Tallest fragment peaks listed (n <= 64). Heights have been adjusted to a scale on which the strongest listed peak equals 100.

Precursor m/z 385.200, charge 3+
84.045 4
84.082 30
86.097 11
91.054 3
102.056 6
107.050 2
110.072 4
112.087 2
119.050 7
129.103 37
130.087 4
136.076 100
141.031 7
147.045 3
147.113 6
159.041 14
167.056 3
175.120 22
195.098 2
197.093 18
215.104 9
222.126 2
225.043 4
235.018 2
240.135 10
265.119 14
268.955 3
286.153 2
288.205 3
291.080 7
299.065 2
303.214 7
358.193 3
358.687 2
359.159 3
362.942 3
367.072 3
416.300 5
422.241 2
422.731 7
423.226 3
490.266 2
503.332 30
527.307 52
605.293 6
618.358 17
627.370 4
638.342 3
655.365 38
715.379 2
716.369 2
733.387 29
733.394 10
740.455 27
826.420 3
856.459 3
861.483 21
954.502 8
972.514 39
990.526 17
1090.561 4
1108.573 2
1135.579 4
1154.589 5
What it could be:
* YEKDDSIRK [99%]
Modifications: none
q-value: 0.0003
Order taken from the database: none
Fragment matches:
84.05,immonium E-H2O
84.08,immonium K-NH3
86.10,immonium L/I
102.06,immonium E
112.09,immonium R-NH3
129.10,y1-H2O
130.09,y1-NH3
136.08,immonium Y
147.11,y1
265.12,a2
303.21,y2
358.19,y6-H2O++
358.69,y6-NH3++
359.16,int KDD
416.30,y3
422.24,y7-H2O++
422.73,y7-NH3++
503.33,y4
618.36,y5
715.38,y6-H2O
733.39,y6
861.48,y7
972.51,y8-H2O
990.53,y8

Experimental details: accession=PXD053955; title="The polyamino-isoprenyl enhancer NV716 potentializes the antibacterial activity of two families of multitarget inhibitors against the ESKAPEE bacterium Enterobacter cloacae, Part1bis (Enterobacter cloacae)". The sample is from Enterobacter cloacae. Conditions of this sample: strain: ATCC 23355; material: cell lysate; extract: streptavidin enrichment of click-labelled proteins. Protein digestion was performed with trypsin. The experiment used Q Exactive Plus as its mass spectrometer. Fragment m/z values are singly charged equivalents where a charge could be assigned, and as recorded otherwise.